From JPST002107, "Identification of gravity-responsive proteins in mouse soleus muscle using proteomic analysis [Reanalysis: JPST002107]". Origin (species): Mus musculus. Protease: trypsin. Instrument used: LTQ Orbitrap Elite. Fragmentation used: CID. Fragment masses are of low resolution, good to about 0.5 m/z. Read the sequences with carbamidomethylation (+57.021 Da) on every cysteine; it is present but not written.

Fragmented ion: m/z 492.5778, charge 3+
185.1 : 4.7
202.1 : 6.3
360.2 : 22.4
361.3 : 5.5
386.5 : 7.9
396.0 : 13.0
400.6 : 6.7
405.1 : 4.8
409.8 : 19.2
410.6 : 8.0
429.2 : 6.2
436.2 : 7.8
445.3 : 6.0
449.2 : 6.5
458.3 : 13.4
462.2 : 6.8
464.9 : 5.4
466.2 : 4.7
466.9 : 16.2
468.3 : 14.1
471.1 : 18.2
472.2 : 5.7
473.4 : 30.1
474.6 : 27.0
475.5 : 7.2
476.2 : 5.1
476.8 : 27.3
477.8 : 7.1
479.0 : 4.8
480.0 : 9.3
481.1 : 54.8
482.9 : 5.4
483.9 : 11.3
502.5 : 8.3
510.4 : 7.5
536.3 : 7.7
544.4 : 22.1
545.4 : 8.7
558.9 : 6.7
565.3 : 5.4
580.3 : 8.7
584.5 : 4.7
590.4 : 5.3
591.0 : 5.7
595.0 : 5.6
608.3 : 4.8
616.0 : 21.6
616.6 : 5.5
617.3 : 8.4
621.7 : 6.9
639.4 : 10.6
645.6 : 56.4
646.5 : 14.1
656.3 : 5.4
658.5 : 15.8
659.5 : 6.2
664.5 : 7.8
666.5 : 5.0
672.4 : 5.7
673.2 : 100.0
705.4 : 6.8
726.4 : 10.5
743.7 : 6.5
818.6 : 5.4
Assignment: no reliable match